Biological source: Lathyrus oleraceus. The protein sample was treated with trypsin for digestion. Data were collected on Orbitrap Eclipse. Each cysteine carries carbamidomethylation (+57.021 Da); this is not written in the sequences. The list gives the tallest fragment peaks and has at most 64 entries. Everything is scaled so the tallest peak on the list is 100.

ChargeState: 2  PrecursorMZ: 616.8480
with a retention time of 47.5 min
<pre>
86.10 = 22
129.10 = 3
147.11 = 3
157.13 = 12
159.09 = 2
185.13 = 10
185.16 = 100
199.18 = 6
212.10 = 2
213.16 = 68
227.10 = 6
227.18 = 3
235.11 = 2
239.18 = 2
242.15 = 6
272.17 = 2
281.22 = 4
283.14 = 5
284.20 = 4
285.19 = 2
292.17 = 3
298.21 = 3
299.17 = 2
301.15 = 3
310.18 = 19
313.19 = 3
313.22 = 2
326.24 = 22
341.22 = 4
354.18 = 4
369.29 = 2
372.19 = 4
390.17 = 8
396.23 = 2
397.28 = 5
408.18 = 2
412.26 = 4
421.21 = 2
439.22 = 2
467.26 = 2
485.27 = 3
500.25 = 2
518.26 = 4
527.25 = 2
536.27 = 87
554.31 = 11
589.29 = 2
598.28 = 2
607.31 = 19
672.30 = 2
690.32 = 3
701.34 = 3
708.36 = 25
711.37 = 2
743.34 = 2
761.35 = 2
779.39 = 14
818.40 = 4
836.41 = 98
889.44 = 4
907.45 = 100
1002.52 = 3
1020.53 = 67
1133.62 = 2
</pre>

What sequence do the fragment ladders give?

From precursor m/z 616.8480 and charge 2+, the neutral mass comes to 1231.681 Da.

Reading from the C-terminal end, the y series starts at water plus a proton (19.018):
y1 147.11: +128.09 = K
y2 310.18: +163.07 = Y
y3 439.22: +129.04 = E
y4 536.27: +97.05 = P
y5 607.31: +71.04 = A
y6 708.36: +101.05 = T
y7 779.39: +71.03 = A
y8 836.41: +57.02 = G
y9 907.45: +71.04 = A
y10 1020.53: +113.08 = L/I
y11 1133.62: +113.09 = L/I
MH+ - last y ion: 99.07 = V

Start at 1.007 (a proton) and follow the b series from the N-terminus:
b2 213.16: +212.15 = a mass that would fit L/I + V
b3 326.24: +113.08 = L/I
b4 397.28: +71.04 = A

Answer: the peptide is VIIAGATAPEYK, with calculated mass 1231.681 Da. Telling L from I takes more than these masses.

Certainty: confident
Peak identities:
| m/z | ion |
|---|---|
| 147.11 | y1 |
| 310.18 | y2 |
| 439.22 | y3 |
| 536.27 | y4 |
| 607.31 | y5 |
| 708.36 | y6 |
| 779.39 | y7 |
| 836.41 | y8 |
| 907.45 | y9 |
| 1020.53 | y10 |
| 1133.62 | y11 |
| 213.16 | b2 |
| 326.24 | b3 |
| 397.28 | b4 |
| 129.10 | y1-18 |
| 292.17 | y2-18 |
| 421.21 | y3-18 |
| 518.26 | y4-18 |
| 589.29 | y5-18 |
| 818.40 | y8-18 |
| 889.44 | y9-18 |
| 1002.52 | y10-18 |
| 185.16 | a2 |
| 369.29 | a4 |
| 157.13 | IA-28 internal |
| 185.13 | IA internal |
| 199.18 | II-28 internal |
| 227.10 | PE internal |
| 227.18 | II internal |
| 242.15 | IAG internal |
| 298.21 | IIA internal |
| 301.15 | AGAT internal |
| 313.19 | IAGA internal |
| 390.17 | PEY internal |
| 86.10 | imm(L/I) |